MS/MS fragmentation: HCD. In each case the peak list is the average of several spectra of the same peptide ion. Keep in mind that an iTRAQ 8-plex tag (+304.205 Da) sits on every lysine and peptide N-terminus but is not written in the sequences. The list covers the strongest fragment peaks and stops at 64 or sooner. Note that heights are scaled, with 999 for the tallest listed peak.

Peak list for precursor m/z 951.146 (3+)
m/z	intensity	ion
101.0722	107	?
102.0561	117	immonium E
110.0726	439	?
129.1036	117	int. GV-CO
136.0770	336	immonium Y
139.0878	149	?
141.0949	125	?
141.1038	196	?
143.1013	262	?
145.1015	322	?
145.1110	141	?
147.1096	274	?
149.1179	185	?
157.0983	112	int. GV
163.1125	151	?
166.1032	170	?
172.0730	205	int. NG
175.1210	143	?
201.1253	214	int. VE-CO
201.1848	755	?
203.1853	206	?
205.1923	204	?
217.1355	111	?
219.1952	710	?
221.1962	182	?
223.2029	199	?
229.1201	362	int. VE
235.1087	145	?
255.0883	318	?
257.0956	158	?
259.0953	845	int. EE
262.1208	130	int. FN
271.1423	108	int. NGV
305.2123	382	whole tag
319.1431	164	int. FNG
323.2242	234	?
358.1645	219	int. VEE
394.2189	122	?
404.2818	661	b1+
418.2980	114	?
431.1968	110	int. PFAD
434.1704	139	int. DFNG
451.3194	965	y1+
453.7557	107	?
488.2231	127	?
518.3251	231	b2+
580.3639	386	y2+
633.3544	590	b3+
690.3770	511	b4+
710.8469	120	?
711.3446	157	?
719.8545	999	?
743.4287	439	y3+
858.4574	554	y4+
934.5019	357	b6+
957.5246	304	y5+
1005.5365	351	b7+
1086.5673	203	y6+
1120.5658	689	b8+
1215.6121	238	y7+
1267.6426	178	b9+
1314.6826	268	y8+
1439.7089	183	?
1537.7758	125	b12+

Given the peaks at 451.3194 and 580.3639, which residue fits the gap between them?
Measured gap 129.0445 versus residue mass 129.0426: a match to glutamate (E).

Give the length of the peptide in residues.
It has 20 residues.

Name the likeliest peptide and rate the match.
VNDGPFADFNGVVEEVDYEK
Estimated probability: 0.99

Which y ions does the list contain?
y1, y2, y3, y4, y5, y6, y7 and y8.

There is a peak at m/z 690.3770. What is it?
That peak, m/z 690.3770, is b4+: the first 4 residues (VNDG), charge 1+.